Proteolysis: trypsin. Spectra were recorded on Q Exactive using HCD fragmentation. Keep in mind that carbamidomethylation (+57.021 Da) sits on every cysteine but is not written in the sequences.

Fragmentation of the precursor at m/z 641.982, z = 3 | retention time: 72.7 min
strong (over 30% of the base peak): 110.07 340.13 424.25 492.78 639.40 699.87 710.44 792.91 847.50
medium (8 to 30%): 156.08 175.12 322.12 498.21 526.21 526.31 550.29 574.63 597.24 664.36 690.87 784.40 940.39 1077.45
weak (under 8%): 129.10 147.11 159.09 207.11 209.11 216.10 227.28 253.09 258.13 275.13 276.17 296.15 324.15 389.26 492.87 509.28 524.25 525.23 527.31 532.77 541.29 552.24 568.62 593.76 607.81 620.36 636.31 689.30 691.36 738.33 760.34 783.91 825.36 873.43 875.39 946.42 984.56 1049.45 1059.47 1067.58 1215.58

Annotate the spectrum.
175.12 (y1+ +R), 276.17 (y2+ +T), 389.26 (y3+ +L), 526.31 (y4+ +H), 639.40 (y5+ +L), 710.44 (y6+ +A), 847.50 (y7+ +H), 424.25 (y7++), 984.56 (y8+ +H), 492.78 (y8++), 550.29 (y9++ +D), 607.81 (y10++ +D), 664.36 (y11++ +L), 699.87 (y12++ +A), 792.91 (y13++ +W), 574.63 (y14+++ +H), 340.13 (b3+ +SDH), 526.21 (b4+ +W), 597.24 (b5+ +A), 825.36 (b7+ +LD), 940.39 (b8+ +D), 1077.45 (b9+ +H), 509.28 (y4-NH3+), 541.29 (y9-H2O++), 690.87 (y12-H2O++), 691.36 (y12-NH3++), 783.91 (y13-H2O++), 784.40 (y13-NH3++), 322.12 (b3-H2O+), 498.21 (a4+), 1049.45 (a9+), 636.31 (parent-NH3+++), 209.11 (int(HA)), 253.09 (int(DH)), 258.13 (int(WA)), 275.13 (int(HH)), 296.15 (int(HW-CO)), 324.15 (int(HW)), 110.07 (imm H), 159.09 (imm W)

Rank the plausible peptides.
SDHWALDDHHALHLTR
Estimated confidence: 99%